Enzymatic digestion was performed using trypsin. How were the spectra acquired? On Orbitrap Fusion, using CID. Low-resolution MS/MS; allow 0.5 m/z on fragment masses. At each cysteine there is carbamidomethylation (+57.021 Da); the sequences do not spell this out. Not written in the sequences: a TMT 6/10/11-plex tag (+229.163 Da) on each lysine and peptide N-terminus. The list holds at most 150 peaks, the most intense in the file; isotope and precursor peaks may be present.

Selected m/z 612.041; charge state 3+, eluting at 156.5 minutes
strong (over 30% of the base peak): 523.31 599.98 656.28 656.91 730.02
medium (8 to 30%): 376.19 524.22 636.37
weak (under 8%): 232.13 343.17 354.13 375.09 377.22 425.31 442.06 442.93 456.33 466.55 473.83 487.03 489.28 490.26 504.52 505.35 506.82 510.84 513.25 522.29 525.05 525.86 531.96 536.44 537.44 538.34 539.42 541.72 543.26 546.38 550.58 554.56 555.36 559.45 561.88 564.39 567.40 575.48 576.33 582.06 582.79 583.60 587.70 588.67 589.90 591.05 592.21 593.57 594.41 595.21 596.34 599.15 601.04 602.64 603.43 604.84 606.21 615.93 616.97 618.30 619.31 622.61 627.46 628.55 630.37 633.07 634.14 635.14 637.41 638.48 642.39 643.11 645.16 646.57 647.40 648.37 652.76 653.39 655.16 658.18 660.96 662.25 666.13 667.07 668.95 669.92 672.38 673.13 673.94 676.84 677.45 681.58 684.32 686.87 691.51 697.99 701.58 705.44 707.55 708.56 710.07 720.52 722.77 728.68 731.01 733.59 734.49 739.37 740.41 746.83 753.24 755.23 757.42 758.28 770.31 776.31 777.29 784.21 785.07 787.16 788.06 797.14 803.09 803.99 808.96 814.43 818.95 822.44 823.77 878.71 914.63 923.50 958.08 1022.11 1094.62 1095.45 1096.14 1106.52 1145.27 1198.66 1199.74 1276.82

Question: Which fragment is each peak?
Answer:
656.28 → b11++ or b4+
599.98 → b10++
730.02 → b12++
523.31 → y2+
376.19 → y1+
636.37 → y3+
524.22 → y2+ 13C
647.40 → b11-H2O++
589.90 → y9++
757.42 → b5+
1198.66 → b10+
555.36 → b9-H2O++
377.22 → y1+ 13C
814.43 → b6+
822.44 → y5+
758.28 → b5+ 13C
1199.74 → b10+ 13C

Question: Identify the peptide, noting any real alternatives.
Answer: IVTITGPTDAIFK
Estimated probability: 99%

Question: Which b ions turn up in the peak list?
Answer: b5, b6, b10 and b12.

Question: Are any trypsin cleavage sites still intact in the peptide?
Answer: None.